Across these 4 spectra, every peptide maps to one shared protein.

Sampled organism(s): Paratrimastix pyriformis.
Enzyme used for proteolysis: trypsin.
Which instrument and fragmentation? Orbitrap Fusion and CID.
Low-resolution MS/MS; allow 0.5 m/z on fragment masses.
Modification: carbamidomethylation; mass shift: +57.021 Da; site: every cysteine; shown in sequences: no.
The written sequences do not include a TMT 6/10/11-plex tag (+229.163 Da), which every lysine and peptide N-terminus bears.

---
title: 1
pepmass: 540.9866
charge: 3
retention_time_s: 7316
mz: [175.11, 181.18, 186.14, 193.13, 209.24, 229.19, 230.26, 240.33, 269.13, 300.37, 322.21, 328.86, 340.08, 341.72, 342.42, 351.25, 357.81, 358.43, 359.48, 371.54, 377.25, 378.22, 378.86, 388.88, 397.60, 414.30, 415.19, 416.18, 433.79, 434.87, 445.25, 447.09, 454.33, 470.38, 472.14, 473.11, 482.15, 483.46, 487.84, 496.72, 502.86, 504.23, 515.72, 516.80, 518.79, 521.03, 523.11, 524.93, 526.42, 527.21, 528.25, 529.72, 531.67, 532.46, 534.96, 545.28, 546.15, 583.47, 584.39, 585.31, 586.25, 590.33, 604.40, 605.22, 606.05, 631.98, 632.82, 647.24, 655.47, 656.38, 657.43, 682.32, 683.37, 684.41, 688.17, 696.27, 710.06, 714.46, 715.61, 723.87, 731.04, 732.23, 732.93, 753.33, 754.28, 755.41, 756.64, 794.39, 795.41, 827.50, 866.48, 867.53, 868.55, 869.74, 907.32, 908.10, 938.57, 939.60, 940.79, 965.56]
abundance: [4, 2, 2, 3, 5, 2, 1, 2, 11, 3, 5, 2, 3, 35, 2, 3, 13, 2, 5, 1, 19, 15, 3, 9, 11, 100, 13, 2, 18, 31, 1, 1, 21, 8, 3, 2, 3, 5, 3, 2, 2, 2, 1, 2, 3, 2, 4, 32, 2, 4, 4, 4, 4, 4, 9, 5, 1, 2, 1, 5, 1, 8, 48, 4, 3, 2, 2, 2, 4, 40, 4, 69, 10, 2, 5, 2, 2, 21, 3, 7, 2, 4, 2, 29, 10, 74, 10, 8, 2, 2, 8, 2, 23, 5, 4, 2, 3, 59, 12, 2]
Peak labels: 175.11: y1; 414.30: y4; 545.28: y5; 682.32: y6; 341.72: y6++; 753.33: y7; 377.25: y7++; 866.48: y8; 433.79: y8++; 965.56: y9; 518.79: y10++; 631.98: y12++; 585.31: b3; 656.38: b4; 755.41: b5; 868.55: b6; 434.87: b6++; 939.60: b7; 470.38: b7++; 604.40: b9++; 723.87: b12++; 527.21: y5-H2O; 454.33: b2-H2O; 534.96: parent-H2O+++; 415.19: y4 isotope; 546.15: y5 isotope; 586.25: b3 isotope; 657.43: b4 isotope; 683.37: y6 isotope; 754.28: y7 isotope; 867.53: y8 isotope; 869.74: b6 isotope; 940.79: b7 isotope
Likeliest peptide: ELLAVLAHMPAAR
Certainty: 0.99
Could also be: none in contention

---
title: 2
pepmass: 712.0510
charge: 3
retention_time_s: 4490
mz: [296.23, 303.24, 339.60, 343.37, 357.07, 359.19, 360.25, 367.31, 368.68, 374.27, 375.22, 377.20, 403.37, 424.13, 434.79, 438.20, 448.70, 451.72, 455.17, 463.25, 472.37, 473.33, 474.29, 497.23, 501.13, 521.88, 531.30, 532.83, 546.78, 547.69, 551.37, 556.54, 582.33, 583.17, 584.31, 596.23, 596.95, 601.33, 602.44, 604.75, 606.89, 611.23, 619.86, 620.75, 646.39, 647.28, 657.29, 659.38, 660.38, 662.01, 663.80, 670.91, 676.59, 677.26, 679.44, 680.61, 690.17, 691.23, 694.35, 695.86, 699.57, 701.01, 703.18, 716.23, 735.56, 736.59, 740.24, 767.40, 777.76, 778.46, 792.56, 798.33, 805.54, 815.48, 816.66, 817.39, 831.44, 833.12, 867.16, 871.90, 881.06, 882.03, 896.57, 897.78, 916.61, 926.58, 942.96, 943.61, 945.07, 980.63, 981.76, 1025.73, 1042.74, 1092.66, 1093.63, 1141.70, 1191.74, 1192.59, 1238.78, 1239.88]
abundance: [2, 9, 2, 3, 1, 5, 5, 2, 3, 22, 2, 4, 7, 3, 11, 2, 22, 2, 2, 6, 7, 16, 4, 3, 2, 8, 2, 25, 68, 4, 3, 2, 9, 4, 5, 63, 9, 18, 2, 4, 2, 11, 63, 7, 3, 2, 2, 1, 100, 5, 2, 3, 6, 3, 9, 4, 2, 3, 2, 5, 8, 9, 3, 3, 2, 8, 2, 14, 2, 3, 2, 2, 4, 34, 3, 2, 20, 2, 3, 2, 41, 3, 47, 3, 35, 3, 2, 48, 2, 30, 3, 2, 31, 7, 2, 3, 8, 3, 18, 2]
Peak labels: 303.24: y2; 374.27: y3; 473.33: y4; 601.33: y5; 815.48: y7; 943.61: y8; 1042.74: y9; 521.88: y9++; 1141.70: y10; 1238.78: y11; 619.86: y11++; 367.31: b1; 551.37: b3; 679.44: b5; 736.59: b6; 896.57: b7; 448.70: b7++; 1092.66: b9; 546.78: b9++; 1191.74: b10; 596.23: b10++; 660.38: b11++; 767.40: b13++; 831.44: b14++; 881.06: b15++; 916.61: b16++; 980.63: b17++; 701.01: b12-H2O++; 375.22: y3 isotope; 474.29: y4 isotope; 602.44: y5 isotope; 680.61: b5 isotope; 816.66: y7 isotope; 1093.63: b9 isotope; 1192.59: b10 isotope; 1239.88: y11 isotope
Likeliest peptide: HALGAGCPVVQVDQVAQR
Certainty: 0.99
Could also be: none in contention

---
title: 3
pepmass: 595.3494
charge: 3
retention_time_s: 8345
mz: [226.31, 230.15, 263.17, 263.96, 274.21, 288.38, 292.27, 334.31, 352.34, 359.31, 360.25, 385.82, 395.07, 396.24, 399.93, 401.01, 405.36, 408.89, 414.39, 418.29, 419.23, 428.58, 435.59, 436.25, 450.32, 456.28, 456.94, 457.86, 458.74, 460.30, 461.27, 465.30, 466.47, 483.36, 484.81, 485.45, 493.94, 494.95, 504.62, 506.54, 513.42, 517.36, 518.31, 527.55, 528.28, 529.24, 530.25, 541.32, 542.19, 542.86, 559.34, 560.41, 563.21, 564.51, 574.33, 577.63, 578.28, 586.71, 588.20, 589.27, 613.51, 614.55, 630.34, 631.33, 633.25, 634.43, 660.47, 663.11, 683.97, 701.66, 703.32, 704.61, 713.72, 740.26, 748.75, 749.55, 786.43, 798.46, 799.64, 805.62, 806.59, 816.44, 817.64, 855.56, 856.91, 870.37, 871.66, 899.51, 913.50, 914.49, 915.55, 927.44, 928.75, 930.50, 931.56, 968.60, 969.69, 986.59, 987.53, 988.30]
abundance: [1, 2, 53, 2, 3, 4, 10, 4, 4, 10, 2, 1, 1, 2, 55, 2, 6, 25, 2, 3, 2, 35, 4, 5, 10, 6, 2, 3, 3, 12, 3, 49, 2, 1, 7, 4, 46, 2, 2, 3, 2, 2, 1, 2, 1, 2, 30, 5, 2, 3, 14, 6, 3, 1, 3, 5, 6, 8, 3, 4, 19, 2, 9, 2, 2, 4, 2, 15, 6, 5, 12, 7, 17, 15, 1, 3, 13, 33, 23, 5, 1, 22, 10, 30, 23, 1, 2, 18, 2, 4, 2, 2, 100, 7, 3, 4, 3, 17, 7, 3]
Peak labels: 359.31: y3; 460.30: y4; 559.34: y5; 630.34: y6; 798.46: y8; 399.93: y8++; 855.56: y9; 428.58: y9++; 968.60: y10; 574.33: b3; 703.32: b4; 816.44: b5; 408.89: b5++; 465.30: b6++; 986.59: b7; 493.94: b7++; 613.51: b10++; 663.11: b11++; 713.72: b12++; 360.25: y3 isotope; 461.27: y4 isotope; 560.41: y5 isotope; 631.33: y6 isotope; 817.64: b5 isotope; 987.53: b7 isotope
Likeliest peptide: ALCELLGPAAVTALR
Certainty: 0.99
Could also be: none in contention

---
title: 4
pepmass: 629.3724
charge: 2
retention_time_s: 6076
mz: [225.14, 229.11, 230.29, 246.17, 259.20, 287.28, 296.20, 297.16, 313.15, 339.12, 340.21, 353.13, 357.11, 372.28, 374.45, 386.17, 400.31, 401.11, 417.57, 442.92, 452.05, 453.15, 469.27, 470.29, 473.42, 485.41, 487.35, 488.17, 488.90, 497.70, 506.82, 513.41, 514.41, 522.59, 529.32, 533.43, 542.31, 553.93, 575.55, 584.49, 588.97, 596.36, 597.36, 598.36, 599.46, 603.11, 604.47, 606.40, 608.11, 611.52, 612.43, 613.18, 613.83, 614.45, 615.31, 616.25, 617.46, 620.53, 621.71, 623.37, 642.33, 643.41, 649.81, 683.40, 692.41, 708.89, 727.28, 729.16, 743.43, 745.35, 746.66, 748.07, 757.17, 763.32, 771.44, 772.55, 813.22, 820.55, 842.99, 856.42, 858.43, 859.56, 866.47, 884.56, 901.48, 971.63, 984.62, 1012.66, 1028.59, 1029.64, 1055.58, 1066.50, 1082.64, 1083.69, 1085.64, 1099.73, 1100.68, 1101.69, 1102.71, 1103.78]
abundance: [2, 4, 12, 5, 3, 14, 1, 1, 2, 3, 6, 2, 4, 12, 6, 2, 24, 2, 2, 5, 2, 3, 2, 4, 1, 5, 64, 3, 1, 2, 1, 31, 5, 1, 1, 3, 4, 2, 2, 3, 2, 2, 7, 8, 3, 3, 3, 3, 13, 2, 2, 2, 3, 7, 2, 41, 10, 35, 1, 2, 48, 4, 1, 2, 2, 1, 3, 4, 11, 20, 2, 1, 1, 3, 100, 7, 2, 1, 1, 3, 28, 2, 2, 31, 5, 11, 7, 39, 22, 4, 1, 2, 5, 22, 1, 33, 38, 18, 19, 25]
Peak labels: 246.17: y2; 487.35: y4; 616.25: y5; 745.35: y6; 858.43: y7; 971.63: y8; 287.28: b1; 400.31: b2; 513.41: b3; 642.33: b4; 771.44: b5; 884.56: b6; 1012.66: b7; 1083.69: b8; 229.11: y2-NH3; 470.29: y4-NH3; 598.36: y5-H2O; 259.20: a1; 372.28: a2; 485.41: a3; 614.45: a4; 743.43: a5; 984.62: a7; 620.53: parent-H2O++; 488.17: y4 isotope; 514.41: b3 isotope; 599.46: y5-H2O isotope; 643.41: b4 isotope; 772.55: b5 isotope; 859.56: y7 isotope
Likeliest peptide: GLLEELQAR
Certainty: 0.99
Could also be: none in contention

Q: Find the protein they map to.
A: Membrane-associated apoptosis protein (PAPYR_1946, A0ABQ8UUG7).